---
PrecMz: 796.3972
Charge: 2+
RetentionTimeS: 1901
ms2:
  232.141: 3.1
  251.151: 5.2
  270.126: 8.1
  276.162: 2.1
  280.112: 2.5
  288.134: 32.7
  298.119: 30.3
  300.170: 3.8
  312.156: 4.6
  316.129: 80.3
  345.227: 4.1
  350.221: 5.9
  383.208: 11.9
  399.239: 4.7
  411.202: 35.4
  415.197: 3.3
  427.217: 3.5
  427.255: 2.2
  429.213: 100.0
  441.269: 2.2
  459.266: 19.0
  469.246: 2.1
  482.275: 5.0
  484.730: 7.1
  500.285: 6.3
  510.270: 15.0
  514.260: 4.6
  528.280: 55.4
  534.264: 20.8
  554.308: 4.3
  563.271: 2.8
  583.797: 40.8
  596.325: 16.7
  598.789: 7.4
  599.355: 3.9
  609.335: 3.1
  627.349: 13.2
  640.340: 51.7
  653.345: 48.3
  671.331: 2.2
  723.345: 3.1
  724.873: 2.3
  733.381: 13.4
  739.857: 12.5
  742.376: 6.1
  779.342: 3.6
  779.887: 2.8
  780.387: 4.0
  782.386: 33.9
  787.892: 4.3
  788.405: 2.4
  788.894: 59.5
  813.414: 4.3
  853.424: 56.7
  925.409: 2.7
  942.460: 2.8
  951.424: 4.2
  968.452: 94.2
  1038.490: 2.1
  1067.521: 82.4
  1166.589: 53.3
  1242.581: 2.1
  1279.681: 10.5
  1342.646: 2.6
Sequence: IHVGFLFSHDYEK
Match confidence: 90%
Share of listed intensity explained: 4%
Bonds covered: 6 of 12
Protein match: Glycosyl transferase family 2 (BB050_00139, A0AAC9GGC1)
Position in protein: 4-16
Peak identities: [(251.15, "b2"), (350.22, "b3"), (554.31, "b5"), (671.33, "y11 2+"), (723.35, "b12 2+"), (739.86, "y12 2+"), (787.89, "p-NH3 2+"), (925.41, "y7"), (1038.49, "y8"), (1242.58, "y10")]

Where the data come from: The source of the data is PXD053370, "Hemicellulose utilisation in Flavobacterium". This sample is of Flavobacterium sp. F52 origin. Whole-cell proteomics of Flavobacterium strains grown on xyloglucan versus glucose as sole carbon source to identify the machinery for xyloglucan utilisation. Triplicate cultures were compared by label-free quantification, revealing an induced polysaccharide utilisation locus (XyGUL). Proteolysis: trypsin. The data come from Orbitrap Fusion.